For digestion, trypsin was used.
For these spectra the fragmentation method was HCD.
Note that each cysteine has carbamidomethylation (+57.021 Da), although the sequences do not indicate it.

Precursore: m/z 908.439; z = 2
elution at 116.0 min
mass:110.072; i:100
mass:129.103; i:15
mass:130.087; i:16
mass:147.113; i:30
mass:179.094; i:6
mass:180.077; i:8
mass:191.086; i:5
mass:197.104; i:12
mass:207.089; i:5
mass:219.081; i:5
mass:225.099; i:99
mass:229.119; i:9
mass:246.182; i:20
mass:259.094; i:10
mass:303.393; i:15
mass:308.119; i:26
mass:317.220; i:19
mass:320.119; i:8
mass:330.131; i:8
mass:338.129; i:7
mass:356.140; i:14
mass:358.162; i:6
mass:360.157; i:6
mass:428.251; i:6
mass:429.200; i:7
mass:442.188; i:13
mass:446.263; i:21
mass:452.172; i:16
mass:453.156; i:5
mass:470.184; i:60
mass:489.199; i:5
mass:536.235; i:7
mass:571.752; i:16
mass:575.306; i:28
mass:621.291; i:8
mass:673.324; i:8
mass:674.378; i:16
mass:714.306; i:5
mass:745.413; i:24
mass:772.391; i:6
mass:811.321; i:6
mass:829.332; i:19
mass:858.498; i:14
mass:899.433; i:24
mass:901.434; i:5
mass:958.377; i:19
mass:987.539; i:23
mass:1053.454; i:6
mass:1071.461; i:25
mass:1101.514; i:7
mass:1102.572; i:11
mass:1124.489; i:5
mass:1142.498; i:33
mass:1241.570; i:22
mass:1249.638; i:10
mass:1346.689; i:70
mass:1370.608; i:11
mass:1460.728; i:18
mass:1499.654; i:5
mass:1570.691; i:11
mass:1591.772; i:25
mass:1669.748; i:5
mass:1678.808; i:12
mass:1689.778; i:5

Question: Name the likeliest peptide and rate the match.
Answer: HSMNPFDEIAVEEAVK
P(correct): 99%
Close rivals: none

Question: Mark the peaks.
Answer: 110.072: immonium H; 225.099: b2; 1346.689: y12; 470.184: b4; 1142.498: b10; 147.113: y1; 575.306: y5; 1591.772: y14; 1071.461: b9; 745.413: y7; 899.433: p-H2O^2; 987.539: y9; 1241.570: b11; 446.263: y4; 246.182: y2; 317.220: y3; 829.332: b7; 958.377: b8; 1460.728: y13; 571.752: b10^2; 674.378: y6; 452.172: b4-H2O; 130.087: y1-NH3; 129.103: y1-H2O; 356.140: b3; 858.498: y8; 442.188: a4; 1678.808: y15; 197.104: a2; 1370.608: b12; 1102.572: y10; 1570.691: b14; 1249.638: y11; 259.094: internal EE; 229.119: internal VE; 673.324: internal PFDEIA; 330.131: internal EEA; 621.291: b11^2; 429.200: internal DEIA; 338.129: b3-H2O; 536.235: b9^2; 360.157: internal PFD; 358.162: internal DEI; 1053.454: b9-H2O; 811.321: b7-H2O; 428.251: y4-H2O; 1124.489: b10-H2O; 714.306: b6; 207.089: b2-H2O; 1499.654: b13; 219.081: internal SM; 1669.748: b15; 453.156: b4-NH3; 191.086: internal SM-CO; 489.199: internal PFDE